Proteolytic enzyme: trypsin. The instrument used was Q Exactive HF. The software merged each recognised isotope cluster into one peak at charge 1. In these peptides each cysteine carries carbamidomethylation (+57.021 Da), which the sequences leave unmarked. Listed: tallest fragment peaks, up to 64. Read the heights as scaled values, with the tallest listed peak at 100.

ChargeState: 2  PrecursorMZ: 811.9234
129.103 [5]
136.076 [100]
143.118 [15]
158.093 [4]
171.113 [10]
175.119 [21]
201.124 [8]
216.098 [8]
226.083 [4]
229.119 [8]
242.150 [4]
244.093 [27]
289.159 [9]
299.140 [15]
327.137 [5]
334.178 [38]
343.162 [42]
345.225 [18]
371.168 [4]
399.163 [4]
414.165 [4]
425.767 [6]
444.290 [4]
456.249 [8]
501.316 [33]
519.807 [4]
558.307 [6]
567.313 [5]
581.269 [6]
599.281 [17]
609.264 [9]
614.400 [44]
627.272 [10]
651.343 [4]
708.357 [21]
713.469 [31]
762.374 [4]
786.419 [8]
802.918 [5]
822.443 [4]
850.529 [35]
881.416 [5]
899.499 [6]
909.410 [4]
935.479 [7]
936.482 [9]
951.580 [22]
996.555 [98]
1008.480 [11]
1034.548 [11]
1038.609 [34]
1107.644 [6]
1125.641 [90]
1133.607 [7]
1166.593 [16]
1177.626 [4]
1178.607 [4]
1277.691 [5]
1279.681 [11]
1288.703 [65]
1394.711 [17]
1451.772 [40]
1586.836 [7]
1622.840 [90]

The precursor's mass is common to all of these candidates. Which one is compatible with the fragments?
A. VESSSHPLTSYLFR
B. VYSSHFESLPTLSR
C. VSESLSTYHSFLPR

Answer: A, VESSSHPLTSYLFR.

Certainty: highly likely
Assigned peaks: 136.076 -> imm(Y), 996.555 -> y8+, 175.119 -> y1+, 599.281 -> a6+, 1394.711 -> y12+, 627.272 -> b6+, 609.264 -> b6-H2O+, 201.124 -> a2+, 229.119 -> b2+, 786.419 -> y6+, 1133.607 -> y9+, 558.307 -> y9-H2O++, 899.499 -> y7+, 802.918 -> precursor-H2O++, 567.313 -> y9++, 399.163 -> internal-SSSH, 158.093 -> y1-NH3+, 762.374 -> y13++